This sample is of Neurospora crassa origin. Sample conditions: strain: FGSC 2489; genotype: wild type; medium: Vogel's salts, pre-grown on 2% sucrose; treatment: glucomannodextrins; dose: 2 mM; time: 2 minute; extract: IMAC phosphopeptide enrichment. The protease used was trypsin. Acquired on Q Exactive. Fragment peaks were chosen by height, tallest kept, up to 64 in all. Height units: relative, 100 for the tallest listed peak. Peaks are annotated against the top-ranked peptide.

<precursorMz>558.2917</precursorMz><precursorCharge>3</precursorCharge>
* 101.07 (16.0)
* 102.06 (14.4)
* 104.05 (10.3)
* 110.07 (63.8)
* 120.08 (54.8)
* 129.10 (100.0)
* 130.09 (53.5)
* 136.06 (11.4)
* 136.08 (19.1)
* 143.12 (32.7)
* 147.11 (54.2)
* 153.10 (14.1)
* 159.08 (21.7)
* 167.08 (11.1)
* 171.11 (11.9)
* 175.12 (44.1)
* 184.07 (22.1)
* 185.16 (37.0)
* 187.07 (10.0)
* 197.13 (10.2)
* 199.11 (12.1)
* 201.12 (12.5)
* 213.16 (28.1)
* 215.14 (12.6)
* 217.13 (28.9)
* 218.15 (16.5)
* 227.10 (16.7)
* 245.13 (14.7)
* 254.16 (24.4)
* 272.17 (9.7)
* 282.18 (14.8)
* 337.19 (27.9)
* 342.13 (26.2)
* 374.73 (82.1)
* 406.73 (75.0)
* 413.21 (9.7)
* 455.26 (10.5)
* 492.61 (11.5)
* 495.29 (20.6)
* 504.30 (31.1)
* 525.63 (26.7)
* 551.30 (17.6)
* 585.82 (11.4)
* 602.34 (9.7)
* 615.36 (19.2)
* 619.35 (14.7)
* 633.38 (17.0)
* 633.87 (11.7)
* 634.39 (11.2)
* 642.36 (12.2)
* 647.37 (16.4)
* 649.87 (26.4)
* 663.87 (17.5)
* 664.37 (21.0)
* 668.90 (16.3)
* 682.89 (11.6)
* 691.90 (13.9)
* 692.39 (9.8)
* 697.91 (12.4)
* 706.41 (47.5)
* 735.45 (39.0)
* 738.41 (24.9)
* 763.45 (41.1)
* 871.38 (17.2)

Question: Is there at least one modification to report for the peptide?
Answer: Yes, list phosphorylation on S3 and oxidation on M12.

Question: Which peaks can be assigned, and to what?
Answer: 102.06 imm. E | 104.05 imm. M | 129.10 y1-H2O | 130.09 y1-NH3 | 147.11 y1 | 185.16 a2 | 201.12 y2-NH3 | 213.16 b2 | 218.15 y2 | 282.18 b3-H3PO4 | 374.73 y7-CH4SO++ | 406.73 y7++ | 495.29 y5-CH4SO | 525.63 parent-H3PO4+++ | 738.41 y13-H3PO4++ | 763.45 b7-H3PO4

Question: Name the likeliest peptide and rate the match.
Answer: VLS(ph)PVREPRPPM(ox)AK
ID confidence: 99%
Other contenders: none in contention

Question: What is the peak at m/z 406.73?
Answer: The identity of the m/z 406.73 peak is y7++: the last 7 residues (PRPPMAK), charge 2+.

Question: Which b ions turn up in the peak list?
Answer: b2.

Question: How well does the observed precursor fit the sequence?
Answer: With a calculated m/z of 558.2917, the error comes to +0.1 ppm.

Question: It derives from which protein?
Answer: DNA polymerase (NCU07870, Q7SBT9), residues 175 to 188.